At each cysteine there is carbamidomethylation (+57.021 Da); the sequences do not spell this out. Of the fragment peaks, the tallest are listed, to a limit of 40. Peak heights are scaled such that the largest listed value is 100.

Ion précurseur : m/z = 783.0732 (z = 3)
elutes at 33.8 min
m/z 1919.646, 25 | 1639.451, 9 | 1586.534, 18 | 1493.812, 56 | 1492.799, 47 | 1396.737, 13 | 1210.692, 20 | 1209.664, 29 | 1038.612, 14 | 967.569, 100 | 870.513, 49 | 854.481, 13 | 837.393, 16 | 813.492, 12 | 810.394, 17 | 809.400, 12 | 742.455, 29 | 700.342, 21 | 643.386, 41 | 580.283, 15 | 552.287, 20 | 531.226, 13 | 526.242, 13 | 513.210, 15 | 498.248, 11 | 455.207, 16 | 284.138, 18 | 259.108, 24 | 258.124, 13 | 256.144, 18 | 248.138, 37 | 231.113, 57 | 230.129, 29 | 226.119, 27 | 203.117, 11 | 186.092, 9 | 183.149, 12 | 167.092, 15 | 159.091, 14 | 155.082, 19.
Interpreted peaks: y6 at 643.386, y7 +V at 742.455, y8 +A at 813.492, y9 +G at 870.513, y10 +P at 967.569, y11 +A at 1038.612, y13 +GN at 1209.664, y15 +PW at 1492.799, b2-H2O at 258.124, b2-NH3 at 259.108, b8-H2O at 700.342, b9-H2O at 837.393, a2 at 248.138, PG internal at 155.082, APG internal at 226.119, PW-CO internal at 256.144, PW internal at 284.138, PWGNA internal at 526.242, immonium W at 159.091, y15 iso1 at 1493.812
Rank 1: QFGGGTLGHPWGNAPGAVANRVAL
Posterior probability: 90%
Modifications: none
Calculated mass: 2346.1981 Da
Precursor error: -0.2 ppm
Intensity explained: 63%
Neutral mass: 2346.198 Da

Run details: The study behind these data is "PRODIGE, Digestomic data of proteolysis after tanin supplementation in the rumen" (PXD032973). The sample was sourced from Medicago x varia. The study examines how tannin supplementation affects the fate of dietary alfalfa protein along the ruminant digestive tract, using a dynamic in vitro digester under controlled conditions. Peptides and proteins released during digestion were identified by high-resolution LC-MS/MS with label-free quantitation. Measurement was carried out with no protease digestion.